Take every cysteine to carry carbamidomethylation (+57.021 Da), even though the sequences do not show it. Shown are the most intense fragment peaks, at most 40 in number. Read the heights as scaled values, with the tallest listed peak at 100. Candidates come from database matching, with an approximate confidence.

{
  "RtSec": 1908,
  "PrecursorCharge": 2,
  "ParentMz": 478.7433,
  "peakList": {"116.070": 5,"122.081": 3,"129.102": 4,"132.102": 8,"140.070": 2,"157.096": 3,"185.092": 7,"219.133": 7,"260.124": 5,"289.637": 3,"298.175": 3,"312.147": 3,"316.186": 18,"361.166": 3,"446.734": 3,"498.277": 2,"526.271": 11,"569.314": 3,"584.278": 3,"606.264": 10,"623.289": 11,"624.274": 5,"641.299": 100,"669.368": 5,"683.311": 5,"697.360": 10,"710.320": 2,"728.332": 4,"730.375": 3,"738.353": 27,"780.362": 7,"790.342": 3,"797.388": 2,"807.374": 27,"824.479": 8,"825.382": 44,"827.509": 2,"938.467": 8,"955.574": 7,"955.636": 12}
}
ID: GPRSQDPSL, 0.99
PTMs: none
Chemical formula: C39H65N13O15
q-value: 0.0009
Protein match: Apoptosis-stimulating of p53 protein 2 (TP53BP2, Q13625)
Position in protein: 93-101
Measured neutral mass: 955.472 Da
Stretches of unproven order: G1-Q5
Peak labels:
b6 641.299
b8 825.382
b8-H2O 807.374
b7 738.353
y3 316.186
b6-H2O 623.289
b5 526.271
y1 132.102
internal-PS 185.092
y2 219.133
b6-NH3 624.274
internal-PRSQD 584.278
y3-H2O 298.175
internal-PS-CO 157.096
b7-NH3^2+ 361.166
b6-H2O^2+ 312.147
a8 797.388
a5 498.277

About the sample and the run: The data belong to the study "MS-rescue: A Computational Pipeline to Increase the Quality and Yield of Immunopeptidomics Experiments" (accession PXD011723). The sample was taken from Homo sapiens. Detergent lysis, W6/32 anti-HLA class I immunoprecipitation, acid elution, reversed-phase prefractionation pooled into two fractions (odd/even), nano-UPLC-MS/MS on Orbitrap Fusion Lumos, unspecific cleavage, label-free. Sample conditions: strain: Jurkat; material: cells; health: T-cell acute lymphoblastic leukemia; treatment: lysis with sodium deoxycholate; dose: 0.25% (w/v); extract: HLA class I immunoprecipitation (W6/32); fraction: pooled even fractions. Sample preparation did not include digestion with a protease. MS/MS acquired on Orbitrap Fusion Lumos.